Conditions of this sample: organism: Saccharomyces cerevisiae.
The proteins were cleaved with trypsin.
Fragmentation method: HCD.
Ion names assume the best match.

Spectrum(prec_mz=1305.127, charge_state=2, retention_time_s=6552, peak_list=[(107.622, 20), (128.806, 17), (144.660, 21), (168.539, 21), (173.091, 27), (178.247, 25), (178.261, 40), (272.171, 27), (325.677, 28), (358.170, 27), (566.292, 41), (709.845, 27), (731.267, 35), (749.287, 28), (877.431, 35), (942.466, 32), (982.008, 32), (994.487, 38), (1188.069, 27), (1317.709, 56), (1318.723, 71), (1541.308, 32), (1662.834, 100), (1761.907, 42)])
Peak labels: 173.091 [b2], 358.170 [b4], 566.292 [y5], 731.267 [b7-H2O], 749.287 [b7], 994.487 [y8], 1317.709 [y11], 1318.723 [y11 M+1], 1662.834 [y14], 1761.907 [y15]
Possible identities:
1. ATGQEM[+15.9949]DVVSEEPLIEWLAANYK	90%
Modified residues: oxidation on M6
Bond coverage: 8 of 22
Order taken from the database: A1-T2, G3-Q4, E5-D7, S10-E12, P13-I15, E16-L18, A19-K23